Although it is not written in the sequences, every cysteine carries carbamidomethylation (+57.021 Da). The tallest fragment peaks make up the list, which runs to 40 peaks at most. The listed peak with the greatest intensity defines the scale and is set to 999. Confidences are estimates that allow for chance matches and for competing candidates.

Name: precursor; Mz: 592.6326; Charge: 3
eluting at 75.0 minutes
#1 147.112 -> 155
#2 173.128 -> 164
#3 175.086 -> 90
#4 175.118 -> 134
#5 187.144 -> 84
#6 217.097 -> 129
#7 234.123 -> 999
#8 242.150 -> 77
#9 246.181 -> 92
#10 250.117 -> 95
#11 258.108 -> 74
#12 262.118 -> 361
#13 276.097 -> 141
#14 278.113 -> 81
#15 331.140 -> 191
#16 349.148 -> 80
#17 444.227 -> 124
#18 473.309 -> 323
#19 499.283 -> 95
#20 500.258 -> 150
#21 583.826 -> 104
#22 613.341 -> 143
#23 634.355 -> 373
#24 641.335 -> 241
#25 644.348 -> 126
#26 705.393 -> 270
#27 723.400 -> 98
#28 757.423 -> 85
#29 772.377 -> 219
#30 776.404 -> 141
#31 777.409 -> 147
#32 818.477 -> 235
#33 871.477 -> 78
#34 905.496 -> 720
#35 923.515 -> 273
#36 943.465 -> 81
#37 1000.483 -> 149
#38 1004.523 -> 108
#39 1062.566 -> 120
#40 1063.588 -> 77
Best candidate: RAGLNEMVEYITHSR
Confidence: fairly high
Theoretical neutral mass: 1774.8785 Da | Error: -1.4 ppm | Bonds covered: 6 of 14 | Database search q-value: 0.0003 | From protein: Serine/threonine-protein phosphatase 2A 56 kDa regulatory subunit delta isoform (PPP2R5D, Q14738) | Residues: 146-160 | Protein's organism: Homo sapiens | Residues whose order the peaks leave open: R1-E6, V8-E9, T12-S14
Ion assignments: {"y1": 175.12, "y7-H2O²⁺": 444.23, "y4": 500.26, "y5": 613.34, "b6": 641.34, "b7": 772.38, "y6": 776.40, "b9": 1000.48, "y8": 1004.52}

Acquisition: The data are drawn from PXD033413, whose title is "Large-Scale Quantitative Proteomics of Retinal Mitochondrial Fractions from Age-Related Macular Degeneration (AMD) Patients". The sample was obtained from Homo sapiens. Experimental condition: material: retinal pigment epithelium, organelle-enriched fraction; clinical group: early AMD (Minnesota Grading System stage 2). The peptides come from proteins digested with trypsin. Acquisition was done on Orbitrap Fusion Lumos.